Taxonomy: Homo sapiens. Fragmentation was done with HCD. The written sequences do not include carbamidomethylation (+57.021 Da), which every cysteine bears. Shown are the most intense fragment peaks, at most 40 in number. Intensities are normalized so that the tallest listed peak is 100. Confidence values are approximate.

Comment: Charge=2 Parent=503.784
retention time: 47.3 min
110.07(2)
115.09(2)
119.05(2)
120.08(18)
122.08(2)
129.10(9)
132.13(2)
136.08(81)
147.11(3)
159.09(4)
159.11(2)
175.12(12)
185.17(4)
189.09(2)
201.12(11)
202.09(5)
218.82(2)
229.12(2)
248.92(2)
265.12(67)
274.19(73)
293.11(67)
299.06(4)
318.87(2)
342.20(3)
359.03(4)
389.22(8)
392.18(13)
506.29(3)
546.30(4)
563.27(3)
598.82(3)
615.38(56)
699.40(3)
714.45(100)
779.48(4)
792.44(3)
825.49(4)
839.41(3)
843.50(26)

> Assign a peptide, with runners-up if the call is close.
1. YQ[+0.9840]VLLDVR	high, 99%

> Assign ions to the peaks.
  714.45 y6
  136.08 imm. Y
  274.19 y2
  293.11 b2
  265.12 a2
  615.38 y5
  843.50 y7
  392.18 b3
  175.12 y1
  201.12 internal Q[+0.9840]V-CO
  389.22 y3
  825.49 y7-H2O
  342.20 internal Q[+0.9840]VL
  229.12 internal Q[+0.9840]V

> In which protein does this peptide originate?
Keratin, type I cuticular Ha1 (KRT31, Q15323), residues 339 to 346 (other genes whose proteins hold it: 5).

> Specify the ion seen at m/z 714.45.
m/z 714.45 is labelled y6, which refers to the last 6 residues (VLLDVR), charge 1+.

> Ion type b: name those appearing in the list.
b2 and b3.

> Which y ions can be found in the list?
y1, y2, y3, y5, y6 and y7.